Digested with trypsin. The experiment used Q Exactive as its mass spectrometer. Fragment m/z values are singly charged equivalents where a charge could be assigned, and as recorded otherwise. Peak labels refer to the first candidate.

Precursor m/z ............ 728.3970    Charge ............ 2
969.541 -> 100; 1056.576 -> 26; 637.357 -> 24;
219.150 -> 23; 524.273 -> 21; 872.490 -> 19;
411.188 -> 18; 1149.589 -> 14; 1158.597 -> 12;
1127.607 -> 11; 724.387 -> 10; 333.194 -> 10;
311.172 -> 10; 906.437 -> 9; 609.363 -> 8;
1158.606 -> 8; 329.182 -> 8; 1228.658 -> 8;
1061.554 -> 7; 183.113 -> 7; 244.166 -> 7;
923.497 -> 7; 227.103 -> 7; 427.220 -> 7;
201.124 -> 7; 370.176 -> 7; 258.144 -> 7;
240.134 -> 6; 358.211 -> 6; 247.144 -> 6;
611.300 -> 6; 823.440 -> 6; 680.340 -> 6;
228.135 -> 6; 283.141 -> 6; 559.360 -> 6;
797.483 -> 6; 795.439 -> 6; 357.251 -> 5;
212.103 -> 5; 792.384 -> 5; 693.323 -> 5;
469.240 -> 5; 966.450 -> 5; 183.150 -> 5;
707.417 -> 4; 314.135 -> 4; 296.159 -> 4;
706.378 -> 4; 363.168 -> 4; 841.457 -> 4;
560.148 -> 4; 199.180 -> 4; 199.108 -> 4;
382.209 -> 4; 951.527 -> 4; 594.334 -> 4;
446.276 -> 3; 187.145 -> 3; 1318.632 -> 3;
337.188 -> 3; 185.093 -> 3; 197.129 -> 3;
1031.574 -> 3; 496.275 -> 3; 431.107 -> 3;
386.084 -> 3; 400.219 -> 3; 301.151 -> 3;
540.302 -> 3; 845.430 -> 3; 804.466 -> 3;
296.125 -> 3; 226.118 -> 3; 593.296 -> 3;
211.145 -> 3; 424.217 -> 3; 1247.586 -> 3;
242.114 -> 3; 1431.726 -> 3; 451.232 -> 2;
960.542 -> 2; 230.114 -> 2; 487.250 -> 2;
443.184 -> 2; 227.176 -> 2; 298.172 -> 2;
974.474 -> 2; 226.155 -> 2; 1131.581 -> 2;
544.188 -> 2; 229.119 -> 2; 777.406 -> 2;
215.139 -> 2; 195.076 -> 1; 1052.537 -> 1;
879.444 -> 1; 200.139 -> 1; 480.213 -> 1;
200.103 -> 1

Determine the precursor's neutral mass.
Neutral mass = 2 × (m/z − 1.00728) = 1454.779 Da.

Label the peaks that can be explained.
333.194 -> y2 +WK; 446.276 -> y3 +I; 559.360 -> y4 +L; 872.490 -> y7 +PTD; 969.541 -> y8 +P; 1056.576 -> y9 +S; 1127.607 -> y10 +A; 1228.658 -> y11 +T; 228.135 -> b3 +AGV; 329.182 -> b4 +T; 400.219 -> b5 +A; 487.250 -> b6 +S; 951.527 -> y8-18; 311.172 -> b4-18; 382.209 -> b5-18; 469.240 -> b6-18; 200.139 -> a3; 240.134 -> int(GVT-18); 258.144 -> int(GVT); 296.125 -> int(PTD-18); 296.159 -> int(PPT); 314.135 -> int(PTD); 411.188 -> int(PPTD); 427.220 -> int(PTDL); 524.273 -> int(PPTDL); 540.302 -> int(PTDLI); 637.357 -> int(PPTDLI)

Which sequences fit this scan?
AGVTASPPTDLIWK
Estimated confidence: almost certain, 99%

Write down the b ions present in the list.
b3, b4, b5 and b6.

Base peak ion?
The peak at m/z 969.541 is the ion y8, which here means the last 8 residues (PPTDLIWK), charge 1+.